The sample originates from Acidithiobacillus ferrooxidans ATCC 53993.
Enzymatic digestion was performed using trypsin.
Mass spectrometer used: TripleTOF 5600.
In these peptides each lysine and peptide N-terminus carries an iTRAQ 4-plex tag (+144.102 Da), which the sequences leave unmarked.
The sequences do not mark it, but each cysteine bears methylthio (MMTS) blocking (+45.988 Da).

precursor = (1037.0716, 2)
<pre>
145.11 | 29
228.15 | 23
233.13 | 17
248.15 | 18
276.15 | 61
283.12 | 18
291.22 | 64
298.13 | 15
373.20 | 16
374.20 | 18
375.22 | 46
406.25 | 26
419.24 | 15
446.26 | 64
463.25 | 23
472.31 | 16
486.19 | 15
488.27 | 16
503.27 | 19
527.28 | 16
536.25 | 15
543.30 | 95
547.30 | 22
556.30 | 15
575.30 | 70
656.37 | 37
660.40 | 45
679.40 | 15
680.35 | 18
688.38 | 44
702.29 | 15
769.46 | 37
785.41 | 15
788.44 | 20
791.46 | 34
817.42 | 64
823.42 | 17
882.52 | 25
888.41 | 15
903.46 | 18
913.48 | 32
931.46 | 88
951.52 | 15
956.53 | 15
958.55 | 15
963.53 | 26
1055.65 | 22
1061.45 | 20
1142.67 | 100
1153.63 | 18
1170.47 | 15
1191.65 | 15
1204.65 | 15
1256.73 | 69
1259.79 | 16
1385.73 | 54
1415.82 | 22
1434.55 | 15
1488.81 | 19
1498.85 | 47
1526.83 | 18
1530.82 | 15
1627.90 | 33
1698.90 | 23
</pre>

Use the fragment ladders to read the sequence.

Precursor record: m/z 1037.0716 | charge 2+ | neutral mass 2072.129 Da.

In the y series, reading runs from the C-terminus and begins at water plus a proton (19.018):
y2 406.25: +387.23 = a gap, perhaps D + K(+144.10)
y3 543.30: +137.05 = H
y5 769.46: +226.16 = a gap consistent with L/I + L/I
y? 1142.67: +373.21 = an open gap
y? 1256.73: +114.06 = N
y? 1498.85: +242.12 = a gap, perhaps E + L/I, or N + Q
y? 1627.90: +129.05 = E
Subtracting the last y ion from MH+: 445.24 = an open gap

b series read N-terminus first; origin at a proton (1.007):
b1 276.15: +275.14 = M with the terminal +144.10
b2 375.22: +99.07 = V
b3 446.26: +71.04 = A
b4 575.30: +129.04 = E
b5 688.38: +113.08 = L/I
b6 817.42: +129.04 = E
b7 931.46: +114.04 = N
b? 1530.82: +599.36 = an open gap
Gap between the last b ion and the whole peptide (MH+, less water): 524.31 = an open gap

Sequence with mass gaps: MVAELEN<373.21><226.16>H<387.23>. L stands for leucine or isoleucine, which have the same mass.

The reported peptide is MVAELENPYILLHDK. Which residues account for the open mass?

Gap 373.21 -> PYI (373.200)
Gap 226.16 -> LL (226.168)
Gap 387.23 -> DK(itraq4) (387.224)
The peptide's calculated mass is 2072.122 Da.

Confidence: confident, 99%
Assigned peaks: [(248.15, "a1"), (276.15, "b1"), (375.22, "b2"), (406.25, "y2"), (446.26, "b3"), (543.30, "y3"), (547.30, "a4"), (575.30, "b4"), (688.38, "b5"), (769.46, "y5"), (817.42, "b6"), (931.46, "b7"), (1142.67, "y8"), (1256.73, "y9"), (1385.73, "y10"), (1498.85, "y11"), (1530.82, "b12"), (1627.90, "y12"), (1698.90, "y13")]